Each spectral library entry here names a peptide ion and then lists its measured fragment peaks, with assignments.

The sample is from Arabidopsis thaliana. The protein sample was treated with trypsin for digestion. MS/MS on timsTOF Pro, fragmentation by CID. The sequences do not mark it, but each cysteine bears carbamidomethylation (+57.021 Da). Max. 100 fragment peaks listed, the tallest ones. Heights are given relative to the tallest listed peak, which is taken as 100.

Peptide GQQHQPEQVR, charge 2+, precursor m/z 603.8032
226.143	2	?
239.120	1	?
294.146	1	?
355.129	2	?
378.164	1	?
386.228	1	?
400.144	1	?
402.249	2	y3
406.191	2	?
423.209	3	?
424.219	1	?
429.715	1	?
430.193	1	?
432.162	1	?
436.218	2	?
437.194	1	?
440.183	1	?
447.242	1	y7^2
447.756	2	?
451.196	2	?
451.211	2	b4
457.760	1	?
465.760	1	?
465.780	3	?
468.228	2	?
468.242	3	?
471.259	2	?
493.752	1	?
500.270	4	?
507.753	1	b9-H2O^2
508.215	1	?
511.272	1	y8^2
513.281	6	y4-H2O
516.769	1	?
517.271	2	?
518.258	1	?
525.285	2	?
531.297	2	y4
533.257	1	?
551.791	1	?
554.291	2	?
557.284	1	?
560.751	1	?
561.280	3	?
561.301	2	?
562.268	3	?
564.290	1	?
570.299	2	?
579.271	7	b5
579.752	2	?
585.345	3	?
586.363	1	?
590.271	1	?
594.808	2	precursor-H2O^2
595.249	4	?
596.336	1	?
596.821	1	?
611.309	1	y5-NH3
611.330	2	?
613.263	1	?
620.299	1	?
623.341	1	?
628.352	23	y5
629.367	1	?
647.348	3	?
675.372	1	?
678.311	1	?
685.348	1	?
739.385	2	y6-NH3
739.915	1	?
746.365	2	?
756.407	11	y6
756.483	1	?
758.455	1	?
800.375	1	?
802.414	6	?
802.444	1	?
806.370	1	?
819.421	1	?
860.424	2	?
893.465	6	y7
893.487	3	?
894.503	1	?
930.500	2	?
979.469	2	?
1003.513	9	y8-H2O
1021.525	3	y8
1025.506	2	?
1171.560	5	?
1188.525	5	?
1189.594	12	?
1205.528	5	?
1206.617	100	precursor
Est. probability: 99%